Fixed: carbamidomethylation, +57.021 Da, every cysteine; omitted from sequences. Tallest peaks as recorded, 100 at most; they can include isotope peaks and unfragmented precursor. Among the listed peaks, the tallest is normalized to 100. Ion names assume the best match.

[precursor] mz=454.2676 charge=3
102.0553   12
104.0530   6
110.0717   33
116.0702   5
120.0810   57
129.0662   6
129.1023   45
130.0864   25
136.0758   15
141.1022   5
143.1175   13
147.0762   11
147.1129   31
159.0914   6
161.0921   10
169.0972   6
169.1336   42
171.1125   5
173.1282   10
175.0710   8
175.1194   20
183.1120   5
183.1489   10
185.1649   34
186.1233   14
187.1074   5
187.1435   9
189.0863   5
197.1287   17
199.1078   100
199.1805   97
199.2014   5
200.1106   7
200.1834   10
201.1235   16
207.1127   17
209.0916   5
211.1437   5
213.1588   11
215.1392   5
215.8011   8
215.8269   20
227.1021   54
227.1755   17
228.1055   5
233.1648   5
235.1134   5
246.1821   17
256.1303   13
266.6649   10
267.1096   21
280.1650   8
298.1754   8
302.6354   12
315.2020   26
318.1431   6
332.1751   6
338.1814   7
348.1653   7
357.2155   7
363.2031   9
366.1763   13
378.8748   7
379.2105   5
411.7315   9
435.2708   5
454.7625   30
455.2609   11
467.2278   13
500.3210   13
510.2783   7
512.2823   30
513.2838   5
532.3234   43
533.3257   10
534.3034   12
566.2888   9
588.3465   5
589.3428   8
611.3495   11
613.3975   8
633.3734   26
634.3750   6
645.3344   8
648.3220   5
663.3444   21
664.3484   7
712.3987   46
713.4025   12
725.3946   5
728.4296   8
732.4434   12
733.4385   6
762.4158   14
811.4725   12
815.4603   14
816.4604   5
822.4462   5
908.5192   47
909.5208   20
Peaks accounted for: 147.1129 (y(1) +K), 246.1821 (y(2) +V), 512.2823 (y(4) +HE), 611.3495 (y(5) +V), 712.3987 (y(6) +T), 811.4725 (y(7) +V), 908.5192 (y(8) +P), 378.8748 (y(10)³⁺ +PE), 227.1755 (b(2) +LL), 129.1023 (y(1)-H2O), 130.0864 (y(1)-NH3), 357.2155 (y(3)-H2O), 510.2783 (y(9)-H2O²⁺), 199.1805 (a(2)), 280.1650 (int. PVT-H2O), 298.1754 (int. PVT), 338.1814 (int. TVH), 348.1653 (int. VHE-H2O), 366.1763 (int. VHE), 467.2278 (int. TVHE), 534.3034 (int. PVTVH), 663.3444 (int. PVTVHE), 102.0553 (Imm-E), 110.0717 (Imm-H), 200.1834 (a(2) 13C), 379.2105 (y(10)³⁺ 13C), 513.2838 (y(4) 13C), 664.3484 (int. PVTVHE 13C), 713.4025 (y(6) 13C), 909.5208 (y(8) 13C)
ID: LLPEPVTVHEVK
Confidence in the match: 99%
Precursor error: +3.5 ppm
Bonds covered: 8 of 11
From protein: Glycine--tRNA ligase (EmuJ_000976400, A0A068YIR2)
Neutral mass: 1359.781 Da
Residues the ladder does not order: P3-E4, H9-E10

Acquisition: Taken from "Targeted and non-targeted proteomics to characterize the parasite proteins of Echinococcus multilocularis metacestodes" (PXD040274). This sample is of Echinococcus multilocularis origin. The sample: material: metacestode vesicle tissue; method: nanoLC C18, Q Exactive, data-dependent label-free. The proteins were cleaved with trypsin. Fragmentation by HCD.